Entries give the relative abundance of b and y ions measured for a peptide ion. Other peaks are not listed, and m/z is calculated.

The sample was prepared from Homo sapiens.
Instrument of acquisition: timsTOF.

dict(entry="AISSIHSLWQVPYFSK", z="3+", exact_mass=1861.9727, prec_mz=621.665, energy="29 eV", mzs=[609.336, 641.329, 696.367, 740.398, 796.417, 809.452, 839.933, 868.456, 1054.536, 1123.589], intensities=[865, 907, 353, 705, 630, 512, 999, 520, 428, 403], assignment=["b(6)+", "y(5)+", "b(7)+", "y(6)+", "y(13)++", "b(8)+", "y(14)++", "y(7)+", "y(8)+", "b(10)+"])

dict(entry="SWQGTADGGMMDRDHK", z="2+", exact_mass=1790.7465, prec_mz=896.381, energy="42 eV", mzs=[274.119, 284.172, 555.300, 670.327, 746.310, 801.367, 1046.451, 1232.515, 1508.589, 1518.642], intensities=[999, 855, 96, 490, 509, 336, 682, 183, 490, 192], assignment=["b(2)+", "y(2)+", "y(4)+", "y(5)+", "b(7)+", "y(6)+", "y(9)+", "y(11)+", "b(14)+", "y(14)+"])

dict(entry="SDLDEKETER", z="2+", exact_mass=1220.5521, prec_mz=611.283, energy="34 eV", mzs=[405.209, 431.177, 534.252, 662.347, 791.389, 906.416, 1019.500], intensities=[764, 999, 622, 601, 826, 489, 785], assignment=["y(3)+", "b(4)+", "y(4)+", "y(5)+", "y(6)+", "y(7)+", "y(8)+"])

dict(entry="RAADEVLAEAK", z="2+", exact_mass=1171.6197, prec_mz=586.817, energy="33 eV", mzs=[347.193, 414.210, 418.230, 531.314, 543.252, 642.321, 755.405, 826.442, 874.452, 955.484, 1016.526, 1026.521], intensities=[333, 339, 288, 581, 372, 999, 361, 192, 322, 169, 215, 248], assignment=["y(3)+", "b(4)+", "y(4)+", "y(5)+", "b(5)+", "b(6)+", "b(7)+", "b(8)+", "y(8)+", "b(9)+", "y(10)+", "b(10)+"])

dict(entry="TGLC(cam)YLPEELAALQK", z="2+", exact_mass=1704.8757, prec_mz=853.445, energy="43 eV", mzs=[272.160, 432.191, 459.293, 530.330, 595.254, 643.414, 708.339, 772.456, 901.499, 998.552, 1111.636, 1176.561, 1274.699], intensities=[999, 422, 429, 836, 733, 747, 637, 570, 333, 999, 407, 215, 807], assignment=["b(3)+", "b(4)+", "y(4)+", "y(5)+", "b(5)+", "y(6)+", "b(6)+", "y(7)+", "y(8)+", "y(9)+", "y(10)+", "b(10)+", "y(11)+"])

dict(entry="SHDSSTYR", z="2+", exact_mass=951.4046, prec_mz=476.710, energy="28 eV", mzs=[338.182, 427.157, 439.230, 526.262, 613.294, 615.237, 728.321], intensities=[268, 126, 245, 582, 891, 514, 999], assignment=["y(2)+", "b(4)+", "y(3)+", "y(4)+", "y(5)+", "b(6)+", "y(6)+"])

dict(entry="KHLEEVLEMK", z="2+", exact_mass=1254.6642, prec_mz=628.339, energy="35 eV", mzs=[278.153, 407.196, 520.280, 619.348, 637.330, 736.399, 748.391, 877.434, 978.525, 990.518, 1109.566, 1127.577], intensities=[682, 430, 999, 341, 528, 487, 227, 430, 366, 471, 73, 812], assignment=["y(2)+", "y(3)+", "y(4)+", "y(5)+", "b(5)+", "b(6)+", "y(6)+", "y(7)+", "b(8)+", "y(8)+", "b(9)+", "y(9)+"])

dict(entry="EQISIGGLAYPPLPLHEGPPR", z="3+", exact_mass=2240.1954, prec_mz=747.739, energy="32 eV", mzs=[258.108, 371.193, 426.246, 451.746, 458.225, 571.309, 605.341, 628.330, 686.872, 692.347, 722.391, 778.933, 798.436, 835.954, 869.473, 902.484, 936.012, 936.996, 992.554, 1209.674], intensities=[394, 178, 255, 528, 269, 456, 999, 749, 230, 53, 692, 317, 230, 442, 360, 307, 490, 307, 403, 230], assignment=["b(2)+", "b(3)+", "y(4)+", "y(8)++", "b(4)+", "b(5)+", "y(11)++", "b(6)+", "y(12)++", "y(6)+", "y(13)++", "y(14)++", "b(8)+", "y(16)++", "b(9)+", "y(8)+", "y(18)++", "b(18)++", "y(19)++", "y(11)+"])

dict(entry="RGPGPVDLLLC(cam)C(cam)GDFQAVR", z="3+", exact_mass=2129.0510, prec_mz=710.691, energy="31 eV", mzs=[368.204, 396.722, 453.264, 473.283, 476.719, 509.806, 556.734, 613.276, 620.352, 679.352, 735.378, 792.400, 792.436, 905.520, 928.943, 952.431, 978.477, 1018.604, 1112.461, 1225.545], intensities=[435, 999, 329, 905, 341, 517, 359, 558, 53, 870, 235, 153, 699, 635, 447, 229, 288, 300, 611, 411], assignment=["b(4)+", "b(8)++", "b(9)++", "y(4)+", "y(8)++", "b(10)++", "y(9)++", "y(10)++", "y(5)+", "b(7)+", "y(6)+", "y(7)+", "b(8)+", "b(9)+", "b(17)++", "y(8)+", "b(18)++", "b(10)+", "y(9)+", "y(10)+"])